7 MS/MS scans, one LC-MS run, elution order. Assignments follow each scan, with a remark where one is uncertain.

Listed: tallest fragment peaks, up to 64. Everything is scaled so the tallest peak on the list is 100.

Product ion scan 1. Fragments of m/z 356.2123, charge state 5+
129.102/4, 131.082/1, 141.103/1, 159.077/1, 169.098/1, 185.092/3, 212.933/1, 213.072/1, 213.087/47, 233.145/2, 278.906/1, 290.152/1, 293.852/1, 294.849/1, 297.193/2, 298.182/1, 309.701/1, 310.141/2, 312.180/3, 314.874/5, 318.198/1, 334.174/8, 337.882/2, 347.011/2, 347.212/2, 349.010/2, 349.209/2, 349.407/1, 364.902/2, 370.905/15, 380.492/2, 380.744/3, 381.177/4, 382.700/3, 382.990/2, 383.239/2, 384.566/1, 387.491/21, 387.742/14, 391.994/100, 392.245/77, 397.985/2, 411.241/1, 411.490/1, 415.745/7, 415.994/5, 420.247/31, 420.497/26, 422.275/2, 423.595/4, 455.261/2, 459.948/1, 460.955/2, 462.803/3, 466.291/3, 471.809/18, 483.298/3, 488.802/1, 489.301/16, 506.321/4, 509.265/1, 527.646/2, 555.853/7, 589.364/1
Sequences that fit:
- PDPAKSAPAPKKGSKKAV, 0.90
Calculated mass: 1776.0258 Da
Intensity explained: 26%
Order not shown by the fragments: P1-D2, S6-A7, P10-K12, G13-V18
Fragment matches: 185.092 a2; 213.087 b2; 297.193 internal PAK; 310.141 b3; 314.874 y9^3; 334.174 b7^2; 370.905 y11^3; 381.177 b4; 382.700 b8^2; 423.595 y13^3; 455.261 internal PAKSA; 462.803 y9-H2O^2; 466.291 y14^3; 471.809 y9^2; 555.853 y11^2; 589.364 y6

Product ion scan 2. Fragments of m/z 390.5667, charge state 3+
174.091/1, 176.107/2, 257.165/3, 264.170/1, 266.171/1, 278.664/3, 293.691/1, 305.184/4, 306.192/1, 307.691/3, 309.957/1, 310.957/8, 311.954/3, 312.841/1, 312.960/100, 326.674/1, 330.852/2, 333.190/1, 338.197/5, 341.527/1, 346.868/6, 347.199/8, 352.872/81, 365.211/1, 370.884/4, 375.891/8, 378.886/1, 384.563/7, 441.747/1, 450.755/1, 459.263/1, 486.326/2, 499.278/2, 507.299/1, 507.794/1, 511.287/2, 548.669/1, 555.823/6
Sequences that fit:
- RLSRTPGNRI, 0.90
Calculated mass: 1168.6789 Da
Intensity explained: 8%
Order not shown by the fragments: S3-R4, G7-N8, R9-I10
Fragment matches: 257.165 b4^2; 278.664 y5^2; 307.691 b5^2; 384.563 prec-H2O^3; 441.747 b8^2; 450.755 y8^2; 459.263 y4; 507.299 y9^2; 511.287 b9-NH3^2

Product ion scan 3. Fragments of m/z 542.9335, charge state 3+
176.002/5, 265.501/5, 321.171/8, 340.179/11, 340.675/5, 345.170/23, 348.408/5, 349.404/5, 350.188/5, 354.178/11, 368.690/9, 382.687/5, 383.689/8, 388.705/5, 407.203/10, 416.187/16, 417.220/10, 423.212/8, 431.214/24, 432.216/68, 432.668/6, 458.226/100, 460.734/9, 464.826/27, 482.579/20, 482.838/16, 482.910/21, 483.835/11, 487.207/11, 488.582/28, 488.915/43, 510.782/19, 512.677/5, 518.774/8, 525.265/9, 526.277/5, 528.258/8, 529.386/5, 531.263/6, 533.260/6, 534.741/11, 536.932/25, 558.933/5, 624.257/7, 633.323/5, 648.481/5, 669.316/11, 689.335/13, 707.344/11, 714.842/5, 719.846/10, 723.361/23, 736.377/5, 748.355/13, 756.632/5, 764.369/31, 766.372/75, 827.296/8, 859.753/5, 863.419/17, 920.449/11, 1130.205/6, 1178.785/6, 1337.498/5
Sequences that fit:
- SGRDKYGPPTRTEY, 0.90
Calculated mass: 1625.7798 Da
Intensity explained: 46%
Order not shown by the fragments: S1-D4, K5-Y6, T10-E13
Fragment matches: 345.170 b6-H2O^2; 354.178 b6^2; 382.687 b7^2; 383.689 y6^2; 416.187 b4; 423.212 y7-H2O^2; 431.214 b8^2; 432.216 y7^2; 460.734 y8^2; 526.277 b5-H2O; 533.260 y9-H2O^2; 536.932 prec-H2O^3; 669.316 y5; 689.335 b6-H2O; 707.344 b6; 714.842 b13-NH3^2; 723.361 b13^2; 736.377 a7; 748.355 y6-H2O; 764.369 b7; 766.372 y6; 863.419 y7; 920.449 y8

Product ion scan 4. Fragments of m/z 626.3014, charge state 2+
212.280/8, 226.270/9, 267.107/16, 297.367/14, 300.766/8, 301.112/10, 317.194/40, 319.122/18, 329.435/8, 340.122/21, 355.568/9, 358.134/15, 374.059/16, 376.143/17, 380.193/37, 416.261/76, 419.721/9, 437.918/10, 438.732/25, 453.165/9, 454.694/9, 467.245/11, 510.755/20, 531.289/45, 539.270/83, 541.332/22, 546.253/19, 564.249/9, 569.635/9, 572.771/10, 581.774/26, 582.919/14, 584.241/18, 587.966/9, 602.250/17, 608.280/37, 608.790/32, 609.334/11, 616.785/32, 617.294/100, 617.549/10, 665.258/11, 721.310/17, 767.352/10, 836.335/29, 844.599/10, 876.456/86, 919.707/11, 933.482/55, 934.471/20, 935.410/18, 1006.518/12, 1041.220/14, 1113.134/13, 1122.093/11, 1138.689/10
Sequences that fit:
- SSGSGPFTDVRAA, 0.99
Calculated mass: 1250.5891 Da
Intensity explained: 59%
Order not shown by the fragments: P6-T8
Fragment matches: 301.112 b4-H2O; 317.194 y3; 319.122 b4; 358.134 b5-H2O; 376.143 b5; 416.261 y4; 438.732 y8^2; 467.245 y9^2; 510.755 y10^2; 531.289 y5; 539.270 y11^2; 546.253 b11^2; 572.771 b12-H2O^2; 581.774 b12^2; 602.250 b7-H2O; 617.294 prec-H2O^2; 721.310 b8; 836.335 b9; 876.456 y8; 933.482 y9; 935.410 b10

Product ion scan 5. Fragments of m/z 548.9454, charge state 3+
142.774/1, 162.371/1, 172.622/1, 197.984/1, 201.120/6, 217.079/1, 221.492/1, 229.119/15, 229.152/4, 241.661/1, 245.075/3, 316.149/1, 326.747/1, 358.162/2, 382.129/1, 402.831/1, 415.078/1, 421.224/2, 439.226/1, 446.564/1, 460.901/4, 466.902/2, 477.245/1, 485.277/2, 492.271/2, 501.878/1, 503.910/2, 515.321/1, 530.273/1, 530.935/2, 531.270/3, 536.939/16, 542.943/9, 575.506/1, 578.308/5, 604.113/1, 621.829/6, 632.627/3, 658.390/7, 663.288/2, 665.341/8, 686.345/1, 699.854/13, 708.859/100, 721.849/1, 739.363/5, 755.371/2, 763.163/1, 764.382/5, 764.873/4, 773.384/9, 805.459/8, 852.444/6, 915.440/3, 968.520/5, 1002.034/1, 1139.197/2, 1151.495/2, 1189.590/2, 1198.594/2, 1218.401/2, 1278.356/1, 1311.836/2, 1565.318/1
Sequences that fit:
- VESSSGEAFHVGKTPI, 0.99
Calculated mass: 1643.8155 Da
Intensity explained: 61%
Order not shown by the fragments: G6-E7, A8-V11, G12-T14, P15-I16
Fragment matches: 201.120 a2; 229.119 b2; 229.152 y2; 316.149 b3; 485.277 y9^2; 515.321 y5; 542.943 prec-H2O^3; 578.308 y11^2; 621.829 y12^2; 665.341 y13^2; 699.854 y14-H2O^2; 708.859 y14^2; 764.382 y15-H2O^2; 764.873 y15-NH3^2; 773.384 y15^2

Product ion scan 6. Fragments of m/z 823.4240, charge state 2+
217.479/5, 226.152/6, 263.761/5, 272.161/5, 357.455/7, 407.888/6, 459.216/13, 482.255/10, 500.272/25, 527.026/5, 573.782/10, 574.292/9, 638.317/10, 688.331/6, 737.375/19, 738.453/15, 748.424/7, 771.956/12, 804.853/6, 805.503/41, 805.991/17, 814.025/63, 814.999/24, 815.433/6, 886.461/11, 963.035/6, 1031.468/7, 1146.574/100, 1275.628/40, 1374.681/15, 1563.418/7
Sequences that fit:
- TAVVEPYNSILTTHT, 0.90
Calculated mass: 1644.8359 Da
Intensity explained: 50%
Order not shown by the fragments: T1-A2, P6-Y7, N8-L11, T12-T15
Fragment matches: 272.161 b3; 459.216 y4; 482.255 b5-H2O; 500.272 b5; 573.782 y10^2; 638.317 y11^2; 737.375 y13^2; 886.461 y8; 1146.574 y10; 1275.628 y11; 1374.681 y12

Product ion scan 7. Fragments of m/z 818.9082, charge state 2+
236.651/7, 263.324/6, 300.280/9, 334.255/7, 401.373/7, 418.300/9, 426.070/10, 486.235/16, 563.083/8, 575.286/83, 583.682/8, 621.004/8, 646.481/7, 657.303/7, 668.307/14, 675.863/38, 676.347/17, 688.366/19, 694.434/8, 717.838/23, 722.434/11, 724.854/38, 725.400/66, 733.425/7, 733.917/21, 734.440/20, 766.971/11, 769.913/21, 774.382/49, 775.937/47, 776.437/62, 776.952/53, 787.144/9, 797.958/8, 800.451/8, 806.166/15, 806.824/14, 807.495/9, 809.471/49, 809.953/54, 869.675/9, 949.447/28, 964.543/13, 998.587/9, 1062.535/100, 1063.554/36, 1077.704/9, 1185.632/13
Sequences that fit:
- VSP[Oxidation]GPHLNMIVGANGTG, 0.35
- VSPGPHLNM[Oxidation]IVGANGTG, 0.15
The fragments leave the site open.
Fragment matches for the leading candidate: 575.286 y7; 688.366 y8; 949.447 b9; 1062.535 b10

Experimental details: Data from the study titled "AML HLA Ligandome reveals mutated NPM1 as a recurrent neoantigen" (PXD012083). organism=Homo sapiens. Sample conditions: material: peripheral blood mononuclear cells; clinical group: acute myeloid leukemia; extract: HLA-bound peptides (immunoprecipitation). No protease was added before measurement. Fragmentation method: CID.